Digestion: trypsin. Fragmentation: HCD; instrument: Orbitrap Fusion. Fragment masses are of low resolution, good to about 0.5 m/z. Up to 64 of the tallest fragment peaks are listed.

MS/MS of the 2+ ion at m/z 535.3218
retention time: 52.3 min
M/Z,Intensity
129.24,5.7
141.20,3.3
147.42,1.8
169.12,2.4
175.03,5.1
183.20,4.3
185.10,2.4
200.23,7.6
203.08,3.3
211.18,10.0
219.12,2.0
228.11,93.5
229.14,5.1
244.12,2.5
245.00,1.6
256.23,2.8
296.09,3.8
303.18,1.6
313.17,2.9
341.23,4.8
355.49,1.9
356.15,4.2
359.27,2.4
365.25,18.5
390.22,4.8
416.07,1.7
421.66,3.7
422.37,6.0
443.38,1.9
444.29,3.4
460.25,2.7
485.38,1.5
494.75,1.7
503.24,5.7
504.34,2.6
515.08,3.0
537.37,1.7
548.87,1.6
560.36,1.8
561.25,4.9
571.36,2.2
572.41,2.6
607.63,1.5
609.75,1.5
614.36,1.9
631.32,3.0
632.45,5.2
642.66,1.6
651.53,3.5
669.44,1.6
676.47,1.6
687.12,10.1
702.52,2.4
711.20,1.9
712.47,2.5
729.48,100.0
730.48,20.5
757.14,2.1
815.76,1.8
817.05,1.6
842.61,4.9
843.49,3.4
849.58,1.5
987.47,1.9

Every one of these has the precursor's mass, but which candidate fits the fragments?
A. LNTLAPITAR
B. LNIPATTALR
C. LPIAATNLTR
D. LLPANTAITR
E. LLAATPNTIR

Choose B, LNIPATTALR.

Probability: 99%
Annotated peaks:
y1	175.03
y3	359.27
y4	460.25
y5	561.25
y6	632.45
y7	729.48
y7 2+	365.25
y8	842.61
b2	228.11
y7-NH3	712.47
b2-NH3	211.18
a2	200.23
a3	313.17
y7 isotope	730.48
y8 isotope	843.49